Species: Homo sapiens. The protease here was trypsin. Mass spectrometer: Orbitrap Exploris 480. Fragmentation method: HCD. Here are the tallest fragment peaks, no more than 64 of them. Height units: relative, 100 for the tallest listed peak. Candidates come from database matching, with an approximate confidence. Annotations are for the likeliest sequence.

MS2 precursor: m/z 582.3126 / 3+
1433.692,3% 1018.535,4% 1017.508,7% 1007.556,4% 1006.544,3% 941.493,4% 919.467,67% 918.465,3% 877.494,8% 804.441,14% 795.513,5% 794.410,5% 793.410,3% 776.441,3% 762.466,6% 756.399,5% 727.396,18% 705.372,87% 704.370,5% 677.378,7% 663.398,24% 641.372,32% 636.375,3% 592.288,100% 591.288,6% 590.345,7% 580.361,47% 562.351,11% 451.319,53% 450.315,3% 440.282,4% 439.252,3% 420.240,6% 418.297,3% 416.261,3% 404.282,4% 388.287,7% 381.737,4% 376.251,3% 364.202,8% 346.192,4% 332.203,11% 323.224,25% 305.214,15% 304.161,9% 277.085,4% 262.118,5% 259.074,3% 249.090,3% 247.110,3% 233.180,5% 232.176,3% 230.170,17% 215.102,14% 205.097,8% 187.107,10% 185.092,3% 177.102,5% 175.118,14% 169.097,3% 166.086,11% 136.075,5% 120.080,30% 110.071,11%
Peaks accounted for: y1 +K[TMTpro] at 451.319; y2 +E at 580.361; y3 +M[Oxidation] at 727.396; y3 2+ at 364.202; y5 +DV at 941.493; b1 +[TMTpro]-D at 420.240; b3 +GD at 592.288; b4 +I at 705.372; b5 +V at 804.441; b6 +D at 919.467; b7 +V at 1018.535; y2-H2O at 562.351; y3-CH4SO at 663.398; y3-CH4SO 2+ at 332.203; y4-CH4SO at 762.466; y5-CH4SO at 877.494; a4 at 677.378; a5 at 776.441; VD-CO internal at 187.107; VD internal at 215.102; VM[Oxidation] internal at 247.110; M[Oxidation]E-CO internal at 249.090; M[Oxidation]E-H2O internal at 259.074; M[Oxidation]E internal at 277.085; cleaved tag at 305.214
Best candidate: [TMTpro]-DGDIVDVM[Oxidation]EK[TMTpro] 99%
Molecular formula: C62[13C]14H127N13[15N]4O26S | Monoisotopic mass: 1743.9210 Da | Error: -2.9 ppm | Backbone bonds with an ion: 8 of 9 | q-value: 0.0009